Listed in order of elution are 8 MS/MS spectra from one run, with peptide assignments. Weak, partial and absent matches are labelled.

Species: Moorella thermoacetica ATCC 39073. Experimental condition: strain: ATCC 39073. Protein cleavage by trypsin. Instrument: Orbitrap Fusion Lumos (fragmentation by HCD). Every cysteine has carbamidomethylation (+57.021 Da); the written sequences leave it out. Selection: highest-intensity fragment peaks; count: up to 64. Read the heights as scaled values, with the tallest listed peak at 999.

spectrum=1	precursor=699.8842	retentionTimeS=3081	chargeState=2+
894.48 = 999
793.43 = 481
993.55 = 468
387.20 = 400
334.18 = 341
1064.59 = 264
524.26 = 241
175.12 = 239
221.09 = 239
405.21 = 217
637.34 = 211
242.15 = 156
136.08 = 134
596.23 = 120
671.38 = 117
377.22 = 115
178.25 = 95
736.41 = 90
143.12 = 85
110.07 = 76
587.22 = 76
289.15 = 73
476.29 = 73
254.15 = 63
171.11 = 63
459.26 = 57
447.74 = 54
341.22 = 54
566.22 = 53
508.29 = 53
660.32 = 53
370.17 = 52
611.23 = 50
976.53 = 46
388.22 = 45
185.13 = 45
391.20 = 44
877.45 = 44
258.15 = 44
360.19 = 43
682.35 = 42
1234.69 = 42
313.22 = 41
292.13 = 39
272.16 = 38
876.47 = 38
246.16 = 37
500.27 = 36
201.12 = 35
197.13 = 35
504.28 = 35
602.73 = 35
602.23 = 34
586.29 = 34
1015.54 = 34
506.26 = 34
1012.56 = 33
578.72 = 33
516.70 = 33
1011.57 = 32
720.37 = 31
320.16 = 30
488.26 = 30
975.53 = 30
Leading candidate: YGLAVTGVIHPDR at M+1 [secure, 99%]
Molecular formula: C63H100N18O18 | Monoisotopic mass: 1396.7463 Da | Bonds covered: 11 of 12
Annotated peaks: imm H at 110.07, imm Y at 136.08, internal-GL-CO at 143.12, internal-GL at 171.11, y1 at 175.12, internal-LA at 185.13, internal-VT at 201.12, b2 at 221.09, internal-GLA at 242.15, internal-AVT-H2O at 254.15, internal-VTG at 258.15, internal-AVT at 272.16, b3 at 334.18, internal-GLAV at 341.22, y6-NH3²⁺ at 360.19, y3-NH3 at 370.17, a4 at 377.22, y3 at 387.20, y7-H2O²⁺ at 388.22, b4 at 405.21, y8²⁺ at 447.74, a5 at 476.29, b5 at 504.28, y4 at 524.26, y5 at 637.34, y6 at 736.41, y7 at 793.43, y8-H2O at 876.47, y8-NH3 at 877.45, y8 at 894.48, y9-NH3 at 976.53, y9 at 993.55, b10 at 1011.57, y10 at 1064.59, y12 at 1234.69

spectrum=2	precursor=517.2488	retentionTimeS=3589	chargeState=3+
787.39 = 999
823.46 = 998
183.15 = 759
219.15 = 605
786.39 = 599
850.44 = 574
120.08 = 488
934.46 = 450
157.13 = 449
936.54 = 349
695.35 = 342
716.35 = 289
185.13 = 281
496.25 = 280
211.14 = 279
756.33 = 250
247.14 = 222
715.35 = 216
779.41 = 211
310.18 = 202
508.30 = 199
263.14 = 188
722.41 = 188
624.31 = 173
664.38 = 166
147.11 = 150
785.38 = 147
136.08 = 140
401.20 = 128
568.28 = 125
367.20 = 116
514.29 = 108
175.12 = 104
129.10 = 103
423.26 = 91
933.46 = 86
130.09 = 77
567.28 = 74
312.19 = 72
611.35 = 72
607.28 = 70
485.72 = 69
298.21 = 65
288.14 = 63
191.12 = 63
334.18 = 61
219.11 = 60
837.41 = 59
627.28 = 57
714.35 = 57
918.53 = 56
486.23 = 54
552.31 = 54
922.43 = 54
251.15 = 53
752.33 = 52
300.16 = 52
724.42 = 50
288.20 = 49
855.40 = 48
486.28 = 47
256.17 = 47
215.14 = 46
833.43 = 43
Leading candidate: IHNFN[+0.9840]EVAQGYTR [uncertain, 45%] / IHN[+0.9840]FNEVAQGYTR [uncertain, 40%] / something unlisted [outside chance, 15%]
Too few site-determining ions to place the modification firmly.
Annotated peaks under the best match: imm F at 120.08, imm Y at 136.08, y1 at 175.12, b2 at 251.15, y4 at 496.25, y5-NH3 at 607.28, y5 at 624.31, b5 at 627.28, y6 at 695.35, b6 at 756.33, b7 at 855.40

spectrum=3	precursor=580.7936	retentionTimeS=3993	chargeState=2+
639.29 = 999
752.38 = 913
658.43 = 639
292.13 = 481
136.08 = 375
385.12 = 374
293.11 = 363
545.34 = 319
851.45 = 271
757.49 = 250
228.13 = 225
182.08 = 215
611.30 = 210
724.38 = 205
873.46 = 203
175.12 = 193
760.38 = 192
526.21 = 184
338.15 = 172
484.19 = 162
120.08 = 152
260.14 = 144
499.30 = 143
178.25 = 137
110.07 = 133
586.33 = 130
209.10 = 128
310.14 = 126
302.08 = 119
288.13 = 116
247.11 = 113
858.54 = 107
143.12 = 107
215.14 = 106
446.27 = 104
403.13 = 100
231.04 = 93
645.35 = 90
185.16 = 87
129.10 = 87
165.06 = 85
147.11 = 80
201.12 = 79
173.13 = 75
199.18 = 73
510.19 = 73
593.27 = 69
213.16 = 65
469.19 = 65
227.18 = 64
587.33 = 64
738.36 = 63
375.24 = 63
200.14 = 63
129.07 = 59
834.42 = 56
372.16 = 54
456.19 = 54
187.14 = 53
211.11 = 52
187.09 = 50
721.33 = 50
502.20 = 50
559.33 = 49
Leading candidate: AHEMGLIVQY [secure, 99%]
Molecular formula: C52H81N13O15S | Monoisotopic mass: 1159.5696 Da | Bonds covered: 8 of 9
Annotated peaks: imm H at 110.07, imm Y at 136.08, y1 at 182.08, b2 at 209.10, y2-H2O at 292.13, y2-NH3 at 293.11, y2 at 310.14, b3 at 338.15, b4 at 469.19, b5 at 526.21, a6 at 611.30, b6 at 639.29, a7 at 724.38, b7 at 752.38, b8 at 851.45

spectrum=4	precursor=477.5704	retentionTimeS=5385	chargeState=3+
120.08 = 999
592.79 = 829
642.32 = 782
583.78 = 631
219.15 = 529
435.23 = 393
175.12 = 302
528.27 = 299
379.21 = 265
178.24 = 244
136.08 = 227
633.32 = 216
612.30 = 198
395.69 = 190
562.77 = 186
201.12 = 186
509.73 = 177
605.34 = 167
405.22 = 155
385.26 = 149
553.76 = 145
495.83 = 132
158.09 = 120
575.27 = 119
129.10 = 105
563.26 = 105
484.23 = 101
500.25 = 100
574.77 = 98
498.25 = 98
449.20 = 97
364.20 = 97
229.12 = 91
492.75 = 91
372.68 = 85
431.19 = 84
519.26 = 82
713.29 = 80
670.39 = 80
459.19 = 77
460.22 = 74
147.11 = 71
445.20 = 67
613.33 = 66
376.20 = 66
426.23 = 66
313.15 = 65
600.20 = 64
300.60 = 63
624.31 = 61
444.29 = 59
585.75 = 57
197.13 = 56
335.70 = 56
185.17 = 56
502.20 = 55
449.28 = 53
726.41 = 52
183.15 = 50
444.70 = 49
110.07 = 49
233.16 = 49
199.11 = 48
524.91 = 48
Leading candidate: FVEADLIGYPLR, carrying a calcium ion in place of two protons (+37.947 Da) at an undetermined site [probable, 90%]
Annotated peaks: imm F at 120.08, imm Y at 136.08, y1-NH3 at 158.09, y1 at 175.12, internal-VE-CO at 201.12, a2 at 219.15, internal-VE at 229.12, y3 at 385.26, y8-NH3²⁺ at 484.23, y8²⁺ at 492.75, y9-H2O²⁺ at 519.26, y9²⁺ at 528.27, y10-H2O²⁺ at 583.78, y10²⁺ at 592.79, b5 at 600.20, y5 at 605.34, y11-H2O²⁺ at 633.32, y11²⁺ at 642.32, b6 at 713.29

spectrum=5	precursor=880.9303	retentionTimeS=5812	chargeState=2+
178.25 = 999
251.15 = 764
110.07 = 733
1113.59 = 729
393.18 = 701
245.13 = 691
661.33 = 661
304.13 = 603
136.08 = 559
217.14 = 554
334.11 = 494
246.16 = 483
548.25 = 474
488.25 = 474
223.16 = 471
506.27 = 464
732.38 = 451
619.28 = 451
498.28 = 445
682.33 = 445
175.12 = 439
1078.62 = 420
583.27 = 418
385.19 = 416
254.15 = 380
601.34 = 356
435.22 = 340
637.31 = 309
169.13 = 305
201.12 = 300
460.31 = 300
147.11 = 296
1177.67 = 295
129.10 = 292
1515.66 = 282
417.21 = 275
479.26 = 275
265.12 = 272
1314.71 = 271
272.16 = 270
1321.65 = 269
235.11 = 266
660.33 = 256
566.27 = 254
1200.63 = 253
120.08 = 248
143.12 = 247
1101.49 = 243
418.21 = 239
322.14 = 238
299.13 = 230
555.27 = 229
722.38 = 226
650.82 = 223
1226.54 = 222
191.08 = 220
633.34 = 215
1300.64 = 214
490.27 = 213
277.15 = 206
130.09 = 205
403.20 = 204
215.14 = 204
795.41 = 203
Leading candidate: SMDLNSPGPTWDSLLK [probable, 90%]
Molecular formula: C77H121N19O26S | Monoisotopic mass: 1759.8451 Da | Bonds covered: 5 of 15
Annotated peaks: y1-H2O at 129.10, y1-NH3 at 130.09, y1 at 147.11, a2 at 191.08, b3 at 334.11, y4 at 460.31, y10 at 1113.59, y11 at 1200.63

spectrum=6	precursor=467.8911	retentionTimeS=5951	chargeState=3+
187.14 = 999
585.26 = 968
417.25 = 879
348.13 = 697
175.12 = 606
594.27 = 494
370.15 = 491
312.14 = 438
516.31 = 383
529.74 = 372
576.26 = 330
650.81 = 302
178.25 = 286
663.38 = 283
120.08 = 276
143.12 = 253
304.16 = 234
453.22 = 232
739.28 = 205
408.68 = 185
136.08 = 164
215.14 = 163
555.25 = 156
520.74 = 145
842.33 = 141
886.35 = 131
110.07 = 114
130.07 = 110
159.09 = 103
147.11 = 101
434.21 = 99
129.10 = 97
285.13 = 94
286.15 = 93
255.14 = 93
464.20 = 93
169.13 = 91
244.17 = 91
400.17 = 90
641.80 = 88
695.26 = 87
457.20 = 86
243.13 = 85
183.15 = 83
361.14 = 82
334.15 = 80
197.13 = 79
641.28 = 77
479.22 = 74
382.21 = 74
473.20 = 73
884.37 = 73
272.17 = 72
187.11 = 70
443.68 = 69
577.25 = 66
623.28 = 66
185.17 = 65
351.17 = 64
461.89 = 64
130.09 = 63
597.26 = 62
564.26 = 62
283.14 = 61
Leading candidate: TLEIEDFVLER plus a calcium ion in place of two protons (+37.947 Da), site not determined [probable, 90%]
Annotated peaks: imm F at 120.08, y1 at 175.12, a2 at 187.14, b2-H2O at 197.13, b2 at 215.14, internal-LE at 243.13, y2-H2O at 286.15, y2 at 304.16, y6-NH3²⁺ at 400.17, y6²⁺ at 408.68, y3 at 417.25, y10³⁺ at 434.21, prec-H2O³⁺ at 461.89, y7-H2O²⁺ at 464.20, y7²⁺ at 473.20, y4 at 516.31, y8-H2O²⁺ at 520.74, y8²⁺ at 529.74, y9-H2O²⁺ at 585.26, y9²⁺ at 594.27, y10-H2O²⁺ at 641.80, y10²⁺ at 650.81, y5 at 663.38, b6 at 739.28, b7 at 886.35

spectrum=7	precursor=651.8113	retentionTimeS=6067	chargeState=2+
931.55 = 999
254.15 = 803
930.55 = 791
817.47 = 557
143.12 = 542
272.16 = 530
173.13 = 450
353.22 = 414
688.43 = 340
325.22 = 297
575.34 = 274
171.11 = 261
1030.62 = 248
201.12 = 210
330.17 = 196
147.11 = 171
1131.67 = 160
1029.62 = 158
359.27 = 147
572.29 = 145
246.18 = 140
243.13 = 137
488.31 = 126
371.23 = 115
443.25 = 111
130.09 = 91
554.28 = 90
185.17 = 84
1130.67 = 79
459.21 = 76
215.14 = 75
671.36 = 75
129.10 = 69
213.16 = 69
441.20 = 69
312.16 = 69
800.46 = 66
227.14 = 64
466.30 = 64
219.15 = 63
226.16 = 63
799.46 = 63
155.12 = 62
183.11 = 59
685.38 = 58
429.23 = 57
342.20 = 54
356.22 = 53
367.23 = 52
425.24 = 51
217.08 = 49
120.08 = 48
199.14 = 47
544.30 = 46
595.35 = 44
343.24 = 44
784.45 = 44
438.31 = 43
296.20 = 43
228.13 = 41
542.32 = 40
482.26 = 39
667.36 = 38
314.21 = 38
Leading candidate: VFNFLFEHSY [uncertain, 60%] / something unlisted [uncertain, 40%]
Annotated peaks: imm F at 120.08, a2 at 219.15

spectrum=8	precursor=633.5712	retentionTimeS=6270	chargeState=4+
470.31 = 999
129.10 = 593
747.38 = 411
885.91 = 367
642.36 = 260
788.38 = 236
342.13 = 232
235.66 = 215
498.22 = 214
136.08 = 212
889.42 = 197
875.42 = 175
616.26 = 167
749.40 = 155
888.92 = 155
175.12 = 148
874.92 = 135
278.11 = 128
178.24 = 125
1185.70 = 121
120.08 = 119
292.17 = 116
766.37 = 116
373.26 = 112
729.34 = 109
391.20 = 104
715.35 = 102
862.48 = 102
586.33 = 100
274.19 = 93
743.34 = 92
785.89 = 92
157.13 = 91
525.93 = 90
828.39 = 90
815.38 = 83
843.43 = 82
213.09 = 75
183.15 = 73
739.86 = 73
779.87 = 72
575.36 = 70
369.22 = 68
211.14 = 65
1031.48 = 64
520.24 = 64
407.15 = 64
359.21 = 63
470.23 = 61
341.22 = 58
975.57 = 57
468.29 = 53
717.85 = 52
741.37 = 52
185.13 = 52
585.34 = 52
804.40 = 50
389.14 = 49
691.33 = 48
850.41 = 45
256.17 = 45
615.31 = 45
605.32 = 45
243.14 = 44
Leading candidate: unknown